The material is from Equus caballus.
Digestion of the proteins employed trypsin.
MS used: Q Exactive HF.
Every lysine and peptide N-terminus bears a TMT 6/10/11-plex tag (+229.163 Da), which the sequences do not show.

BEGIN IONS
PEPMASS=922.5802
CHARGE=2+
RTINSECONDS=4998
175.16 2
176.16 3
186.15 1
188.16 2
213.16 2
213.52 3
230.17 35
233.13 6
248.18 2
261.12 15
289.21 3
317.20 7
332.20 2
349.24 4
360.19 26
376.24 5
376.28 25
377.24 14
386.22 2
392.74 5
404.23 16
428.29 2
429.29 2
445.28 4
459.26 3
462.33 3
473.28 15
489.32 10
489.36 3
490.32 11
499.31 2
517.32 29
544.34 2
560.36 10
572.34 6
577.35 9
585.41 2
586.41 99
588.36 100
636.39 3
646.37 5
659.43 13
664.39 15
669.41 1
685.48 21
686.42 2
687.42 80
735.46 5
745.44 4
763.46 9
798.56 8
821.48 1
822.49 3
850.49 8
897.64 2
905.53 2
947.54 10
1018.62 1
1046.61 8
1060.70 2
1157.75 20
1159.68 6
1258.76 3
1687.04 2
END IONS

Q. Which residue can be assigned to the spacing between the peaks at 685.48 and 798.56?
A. The residue matching the gap of 113.08 is leucine or isoleucine (L/I), residue mass 113.08.

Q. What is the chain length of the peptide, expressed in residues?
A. The peptide has 13 residues.

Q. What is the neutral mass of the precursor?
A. A neutral mass of 1843.146 Da follows from (m/z − 1.00728) × 2.

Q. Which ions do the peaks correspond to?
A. 213.16 (int(VI)); 230.17 (whole tag); 233.13 (int(PY-CO)); 261.12 (int(PY)); 289.21 (a1); 317.20 (b1); 360.19 (int(VPY)); 376.24 (a2); 376.28 (y1); 386.22 (b2-H2O); 404.23 (b2); 459.26 (int(VPYV)); 473.28 (int(PYVI)); 489.32 (a3); 489.36 (y2); 499.31 (b3-H2O); 517.32 (b3); 560.36 (a4); 572.34 (int(PYVIV)); 586.41 (y3); 588.36 (b4); 659.43 (a5); 669.41 (b5-H2O); 685.48 (y4); 687.42 (b5); 798.56 (y5); 897.64 (y6); 947.54 (b7); 1018.62 (a8); 1046.61 (b8); 1060.70 (y7); 1157.75 (y8); 1159.68 (b9); 1258.76 (b10)

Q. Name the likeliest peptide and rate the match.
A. SSLAVPYVIVPLK
Posterior probability: 0.99

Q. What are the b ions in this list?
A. b1, b2, b3, b4, b5, b7, b8, b9 and b10.

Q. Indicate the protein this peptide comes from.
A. Complement C3 (C3, A0A9L0RG95), residues 965 to 977.

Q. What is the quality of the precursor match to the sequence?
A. Computed m/z 922.5867, giving -7.0 ppm error.